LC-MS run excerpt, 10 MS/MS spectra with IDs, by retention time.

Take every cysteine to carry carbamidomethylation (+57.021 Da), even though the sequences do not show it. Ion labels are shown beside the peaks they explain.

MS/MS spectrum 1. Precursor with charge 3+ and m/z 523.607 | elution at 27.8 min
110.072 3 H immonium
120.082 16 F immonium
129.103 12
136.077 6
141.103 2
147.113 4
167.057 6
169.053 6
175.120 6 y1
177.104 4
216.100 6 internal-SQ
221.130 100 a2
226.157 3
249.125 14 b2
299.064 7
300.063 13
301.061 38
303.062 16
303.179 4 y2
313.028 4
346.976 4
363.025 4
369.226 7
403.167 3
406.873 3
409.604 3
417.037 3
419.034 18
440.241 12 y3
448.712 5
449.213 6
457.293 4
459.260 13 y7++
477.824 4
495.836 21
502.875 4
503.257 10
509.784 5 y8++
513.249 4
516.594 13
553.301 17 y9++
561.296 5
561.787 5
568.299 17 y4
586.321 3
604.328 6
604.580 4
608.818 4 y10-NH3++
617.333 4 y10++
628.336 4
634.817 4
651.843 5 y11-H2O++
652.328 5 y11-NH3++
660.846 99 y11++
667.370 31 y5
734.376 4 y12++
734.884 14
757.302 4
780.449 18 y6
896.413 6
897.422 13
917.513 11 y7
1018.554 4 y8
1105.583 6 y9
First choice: TFSQSTHLVQHQR [99%]
Modifications: none; Molecular formula: C67H105N23O21

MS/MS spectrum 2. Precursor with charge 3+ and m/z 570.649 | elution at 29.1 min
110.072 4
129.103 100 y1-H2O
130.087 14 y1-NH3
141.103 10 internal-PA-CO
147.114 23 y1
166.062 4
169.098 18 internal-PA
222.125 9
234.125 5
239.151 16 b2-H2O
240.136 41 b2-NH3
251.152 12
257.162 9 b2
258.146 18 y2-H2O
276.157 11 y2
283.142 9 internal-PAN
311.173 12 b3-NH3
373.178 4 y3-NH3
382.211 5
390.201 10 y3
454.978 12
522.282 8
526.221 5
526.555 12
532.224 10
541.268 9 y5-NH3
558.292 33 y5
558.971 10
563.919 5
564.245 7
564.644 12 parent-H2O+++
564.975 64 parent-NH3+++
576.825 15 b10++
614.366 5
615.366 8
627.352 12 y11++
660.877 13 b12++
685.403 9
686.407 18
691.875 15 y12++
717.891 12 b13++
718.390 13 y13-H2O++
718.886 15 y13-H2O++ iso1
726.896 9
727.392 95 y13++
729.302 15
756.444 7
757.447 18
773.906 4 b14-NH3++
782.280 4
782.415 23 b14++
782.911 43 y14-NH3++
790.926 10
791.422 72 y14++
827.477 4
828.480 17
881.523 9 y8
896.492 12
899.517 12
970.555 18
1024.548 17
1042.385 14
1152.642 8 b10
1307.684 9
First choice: KQAESERPILPANQ[Deamidated]K [98%]
Modifications: deamidation on Q14; Molecular formula: C73H124N22O25; Protein match: Microprocessor complex subunit DGCR8 (DGCR8, Q8WYQ5)

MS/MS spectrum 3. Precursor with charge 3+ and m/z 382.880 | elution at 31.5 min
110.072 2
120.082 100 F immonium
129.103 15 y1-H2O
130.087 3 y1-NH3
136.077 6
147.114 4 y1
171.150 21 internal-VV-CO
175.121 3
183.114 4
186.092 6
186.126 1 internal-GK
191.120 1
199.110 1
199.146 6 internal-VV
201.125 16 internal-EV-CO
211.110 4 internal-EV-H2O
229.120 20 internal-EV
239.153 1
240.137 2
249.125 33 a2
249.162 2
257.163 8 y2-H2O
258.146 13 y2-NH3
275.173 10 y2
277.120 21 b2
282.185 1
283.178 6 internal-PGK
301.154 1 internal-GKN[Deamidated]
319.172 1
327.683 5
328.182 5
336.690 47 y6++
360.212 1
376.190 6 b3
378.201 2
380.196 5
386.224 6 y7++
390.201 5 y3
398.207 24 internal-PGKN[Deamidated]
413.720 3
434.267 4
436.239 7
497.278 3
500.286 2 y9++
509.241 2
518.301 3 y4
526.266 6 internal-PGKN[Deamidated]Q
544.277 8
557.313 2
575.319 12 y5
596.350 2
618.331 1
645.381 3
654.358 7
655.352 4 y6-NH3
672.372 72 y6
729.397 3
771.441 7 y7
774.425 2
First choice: FEVVPGKN[Deamidated]QK [99%]
Modifications: deamidation on N8; Molecular formula: C52H83N13O16; Protein match: Microprocessor complex subunit DGCR8 (DGCR8, Q8WYQ5)

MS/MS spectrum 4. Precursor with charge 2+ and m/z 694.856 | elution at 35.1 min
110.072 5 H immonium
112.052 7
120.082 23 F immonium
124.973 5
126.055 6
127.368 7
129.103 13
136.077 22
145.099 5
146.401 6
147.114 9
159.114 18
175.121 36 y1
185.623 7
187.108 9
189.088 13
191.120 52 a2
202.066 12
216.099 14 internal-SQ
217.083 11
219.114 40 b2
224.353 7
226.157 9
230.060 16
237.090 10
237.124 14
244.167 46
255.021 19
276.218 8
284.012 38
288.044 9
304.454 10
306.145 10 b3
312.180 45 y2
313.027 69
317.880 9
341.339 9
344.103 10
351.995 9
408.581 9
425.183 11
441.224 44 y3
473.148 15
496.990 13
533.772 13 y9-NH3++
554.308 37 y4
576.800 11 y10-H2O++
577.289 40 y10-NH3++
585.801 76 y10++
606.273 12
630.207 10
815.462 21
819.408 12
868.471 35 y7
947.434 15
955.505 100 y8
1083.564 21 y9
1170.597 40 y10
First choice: AFSQSSNLIEHR [99%]
Modifications: none; Molecular formula: C59H93N19O20; Protein match: Zinc finger protein 70 (ZNF70, Q9UC06)

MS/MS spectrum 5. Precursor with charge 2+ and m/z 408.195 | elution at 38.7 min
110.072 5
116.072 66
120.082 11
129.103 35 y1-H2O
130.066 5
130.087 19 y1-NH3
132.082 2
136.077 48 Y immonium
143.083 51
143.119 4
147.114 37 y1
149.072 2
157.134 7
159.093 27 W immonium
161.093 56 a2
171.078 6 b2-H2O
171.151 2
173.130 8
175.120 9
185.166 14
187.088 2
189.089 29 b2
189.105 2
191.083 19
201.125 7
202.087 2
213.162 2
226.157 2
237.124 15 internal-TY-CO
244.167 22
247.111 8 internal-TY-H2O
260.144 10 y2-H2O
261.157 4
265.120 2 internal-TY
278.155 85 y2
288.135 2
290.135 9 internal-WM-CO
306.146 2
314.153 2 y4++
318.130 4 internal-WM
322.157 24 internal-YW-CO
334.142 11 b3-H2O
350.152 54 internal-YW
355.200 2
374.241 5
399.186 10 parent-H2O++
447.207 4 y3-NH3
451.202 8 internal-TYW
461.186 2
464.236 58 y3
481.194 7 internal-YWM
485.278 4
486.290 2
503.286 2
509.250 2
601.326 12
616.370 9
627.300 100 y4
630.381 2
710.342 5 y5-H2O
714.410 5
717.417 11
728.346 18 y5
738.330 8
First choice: STYWMK [99%]
Modifications: none; Molecular formula: C38H54N8O10S; Protein match: Zinc finger protein 512 (ZNF512, Q96ME7)

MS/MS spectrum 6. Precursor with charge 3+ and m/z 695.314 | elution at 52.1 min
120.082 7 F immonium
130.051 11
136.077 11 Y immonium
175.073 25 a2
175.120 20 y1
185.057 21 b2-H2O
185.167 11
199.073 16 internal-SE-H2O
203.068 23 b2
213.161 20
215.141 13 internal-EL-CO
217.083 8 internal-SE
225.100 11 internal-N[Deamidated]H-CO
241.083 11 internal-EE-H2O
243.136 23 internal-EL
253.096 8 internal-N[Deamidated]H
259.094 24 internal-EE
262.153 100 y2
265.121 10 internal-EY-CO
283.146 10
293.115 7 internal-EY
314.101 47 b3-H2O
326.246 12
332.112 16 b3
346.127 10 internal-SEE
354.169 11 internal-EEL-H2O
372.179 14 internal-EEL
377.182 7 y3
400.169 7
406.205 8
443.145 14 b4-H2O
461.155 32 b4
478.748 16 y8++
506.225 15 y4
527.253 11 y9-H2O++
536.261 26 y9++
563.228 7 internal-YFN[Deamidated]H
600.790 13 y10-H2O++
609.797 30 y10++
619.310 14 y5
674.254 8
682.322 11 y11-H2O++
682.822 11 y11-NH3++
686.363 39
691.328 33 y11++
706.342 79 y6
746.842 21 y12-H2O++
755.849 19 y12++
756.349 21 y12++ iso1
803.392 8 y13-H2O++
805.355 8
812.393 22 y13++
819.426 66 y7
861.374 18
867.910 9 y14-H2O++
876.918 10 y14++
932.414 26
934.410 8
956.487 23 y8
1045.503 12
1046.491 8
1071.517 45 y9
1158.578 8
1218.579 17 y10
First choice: DSEELEYFN[Deamidated]HISIEDSR [99%]
Modifications: deamidation on N9; Molecular formula: C89H130N22O36; Protein match: Microprocessor complex subunit DGCR8 (DGCR8, Q8WYQ5)

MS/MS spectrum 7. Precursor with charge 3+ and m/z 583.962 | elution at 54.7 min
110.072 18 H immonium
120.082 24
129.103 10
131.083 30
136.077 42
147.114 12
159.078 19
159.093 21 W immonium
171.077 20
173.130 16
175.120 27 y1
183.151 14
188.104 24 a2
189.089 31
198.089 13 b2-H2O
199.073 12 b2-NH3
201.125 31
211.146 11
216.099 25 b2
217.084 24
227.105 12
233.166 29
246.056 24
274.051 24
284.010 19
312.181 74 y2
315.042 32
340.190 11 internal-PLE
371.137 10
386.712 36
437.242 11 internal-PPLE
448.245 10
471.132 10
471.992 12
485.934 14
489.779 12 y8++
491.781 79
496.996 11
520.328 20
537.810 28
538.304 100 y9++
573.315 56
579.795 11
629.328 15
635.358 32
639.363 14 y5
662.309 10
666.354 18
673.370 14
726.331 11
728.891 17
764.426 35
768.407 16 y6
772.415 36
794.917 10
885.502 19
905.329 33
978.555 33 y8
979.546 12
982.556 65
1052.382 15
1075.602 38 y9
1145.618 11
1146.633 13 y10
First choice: NTDSWAPPLEIVN[Deamidated]HR [99%]
Modifications: deamidation on N13; Molecular formula: C77H116N22O25; Protein match: Ribonuclease 3 (DROSHA, Q9NRR4)

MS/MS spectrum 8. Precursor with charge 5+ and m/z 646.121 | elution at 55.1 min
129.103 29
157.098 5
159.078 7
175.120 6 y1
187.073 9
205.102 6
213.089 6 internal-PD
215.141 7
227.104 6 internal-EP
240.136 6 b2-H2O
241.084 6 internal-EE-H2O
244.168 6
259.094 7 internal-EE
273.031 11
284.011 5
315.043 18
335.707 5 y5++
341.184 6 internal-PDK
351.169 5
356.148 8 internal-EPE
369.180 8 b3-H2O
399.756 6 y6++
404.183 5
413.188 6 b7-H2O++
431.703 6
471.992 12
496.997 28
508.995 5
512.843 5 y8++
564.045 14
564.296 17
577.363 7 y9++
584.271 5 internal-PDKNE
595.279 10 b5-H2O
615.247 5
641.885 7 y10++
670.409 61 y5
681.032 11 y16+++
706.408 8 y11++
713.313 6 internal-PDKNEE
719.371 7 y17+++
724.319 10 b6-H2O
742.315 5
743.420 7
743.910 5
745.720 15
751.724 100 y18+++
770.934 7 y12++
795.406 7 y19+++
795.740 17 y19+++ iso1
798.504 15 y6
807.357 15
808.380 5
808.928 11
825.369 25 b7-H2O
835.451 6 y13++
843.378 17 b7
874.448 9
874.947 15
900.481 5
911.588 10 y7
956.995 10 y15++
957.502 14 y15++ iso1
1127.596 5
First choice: EKEPEETMPDKNEEEEEELLKPVWIR [99%]
Modifications: none; Molecular formula: C140H220N34O51S; Protein match: Ribonuclease 3 (DROSHA, Q9NRR4)

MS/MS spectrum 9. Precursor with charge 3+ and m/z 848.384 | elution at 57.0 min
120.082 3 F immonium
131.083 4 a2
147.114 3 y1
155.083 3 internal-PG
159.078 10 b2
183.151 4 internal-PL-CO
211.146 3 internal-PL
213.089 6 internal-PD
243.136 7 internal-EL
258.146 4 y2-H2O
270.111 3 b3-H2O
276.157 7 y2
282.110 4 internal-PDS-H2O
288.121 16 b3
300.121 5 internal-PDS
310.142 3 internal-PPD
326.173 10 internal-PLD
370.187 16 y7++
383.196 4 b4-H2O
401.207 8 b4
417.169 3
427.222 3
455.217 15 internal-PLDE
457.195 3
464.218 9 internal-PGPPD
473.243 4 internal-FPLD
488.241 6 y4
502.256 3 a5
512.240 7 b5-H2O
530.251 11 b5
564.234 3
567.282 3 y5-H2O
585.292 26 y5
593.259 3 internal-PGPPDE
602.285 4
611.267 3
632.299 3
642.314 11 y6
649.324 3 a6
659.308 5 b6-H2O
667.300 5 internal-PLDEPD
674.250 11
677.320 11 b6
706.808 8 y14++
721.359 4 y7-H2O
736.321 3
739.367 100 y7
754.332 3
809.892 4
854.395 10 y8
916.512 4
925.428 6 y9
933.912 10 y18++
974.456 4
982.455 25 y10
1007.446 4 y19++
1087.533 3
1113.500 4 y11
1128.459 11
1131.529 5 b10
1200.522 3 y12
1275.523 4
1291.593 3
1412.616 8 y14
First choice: SAELEFPLDEPDSMGADPGPPDEK [99%]
Modifications: none; Molecular formula: C109H163N25O43S; Protein match: Microprocessor complex subunit DGCR8 (DGCR8, Q8WYQ5)

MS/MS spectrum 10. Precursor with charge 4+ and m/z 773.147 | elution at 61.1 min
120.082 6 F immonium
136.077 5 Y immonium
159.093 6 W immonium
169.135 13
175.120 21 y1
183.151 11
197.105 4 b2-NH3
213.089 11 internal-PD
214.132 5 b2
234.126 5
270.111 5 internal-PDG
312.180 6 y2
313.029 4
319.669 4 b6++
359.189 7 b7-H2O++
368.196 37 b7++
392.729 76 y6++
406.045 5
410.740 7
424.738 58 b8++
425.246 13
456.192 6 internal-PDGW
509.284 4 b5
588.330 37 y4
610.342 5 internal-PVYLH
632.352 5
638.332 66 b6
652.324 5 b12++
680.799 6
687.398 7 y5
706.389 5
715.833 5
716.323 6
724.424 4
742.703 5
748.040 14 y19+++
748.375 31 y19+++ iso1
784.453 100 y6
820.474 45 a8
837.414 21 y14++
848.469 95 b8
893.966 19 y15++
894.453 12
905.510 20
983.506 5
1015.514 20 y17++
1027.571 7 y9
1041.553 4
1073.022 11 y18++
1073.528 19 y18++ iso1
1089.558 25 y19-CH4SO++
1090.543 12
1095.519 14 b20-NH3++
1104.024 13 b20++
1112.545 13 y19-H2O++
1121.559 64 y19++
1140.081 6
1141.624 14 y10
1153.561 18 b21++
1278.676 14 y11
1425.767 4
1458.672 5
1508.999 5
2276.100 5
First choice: GRPPTEPLPDGWIM[Oxidation]TFHNSGVPVYLHR [99%]
Modifications: oxidation on M14; Molecular formula: C141H209N39O38S; Protein match: Microprocessor complex subunit DGCR8 (DGCR8, Q8WYQ5)

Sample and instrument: The sample is from Homo sapiens. Enzyme used for proteolysis: trypsin. Fragmentation used: HCD.